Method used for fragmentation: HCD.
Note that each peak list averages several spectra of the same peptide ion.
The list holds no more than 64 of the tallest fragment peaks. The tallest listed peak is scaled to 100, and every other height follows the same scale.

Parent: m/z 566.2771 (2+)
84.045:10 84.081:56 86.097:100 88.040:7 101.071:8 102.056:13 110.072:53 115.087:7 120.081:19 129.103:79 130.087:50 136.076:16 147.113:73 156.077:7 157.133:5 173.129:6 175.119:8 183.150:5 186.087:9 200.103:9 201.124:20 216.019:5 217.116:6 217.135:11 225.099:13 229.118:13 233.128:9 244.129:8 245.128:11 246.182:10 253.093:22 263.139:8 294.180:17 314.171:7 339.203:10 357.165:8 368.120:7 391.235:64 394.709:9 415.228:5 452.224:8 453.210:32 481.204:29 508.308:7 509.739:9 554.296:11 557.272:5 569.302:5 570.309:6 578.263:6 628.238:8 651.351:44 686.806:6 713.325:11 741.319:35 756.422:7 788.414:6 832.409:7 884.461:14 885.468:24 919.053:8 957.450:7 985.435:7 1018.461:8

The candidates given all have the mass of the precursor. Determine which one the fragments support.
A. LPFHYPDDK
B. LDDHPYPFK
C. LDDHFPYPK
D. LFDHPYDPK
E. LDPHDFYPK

The answer is LDDHPYPFK, option B. Count of matched b and y ions: 4 for A, 15 for B, 10 for C, 4 for D and 8 for E.

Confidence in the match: 99%
Ions assigned: imm(K-NH3) = 84.081; imm(L/I) = 86.097; imm(D) = 88.040; imm(H) = 110.072; imm(F) = 120.081; y1-H2O = 129.103; y1-NH3 = 130.087; imm(Y) = 136.076; y1 = 147.113; a2 = 201.124; internal PF-CO = 217.135; internal DH-CO = 225.099; b2 = 229.118; internal PF = 245.128; internal DH = 253.093; y2 = 294.180; internal DDH = 368.120; y3 = 391.235; y6(2+) = 394.709; y7(2+) = 452.224; a4 = 453.210; b4 = 481.204; y8(2+) = 509.739; y4 = 554.296; prec-H2O(2+) = 557.272; b5 = 578.263; y5 = 651.351; a6 = 713.325; b6 = 741.319; y6 = 788.414; a8 = 957.450; b8 = 985.435; y8 = 1018.461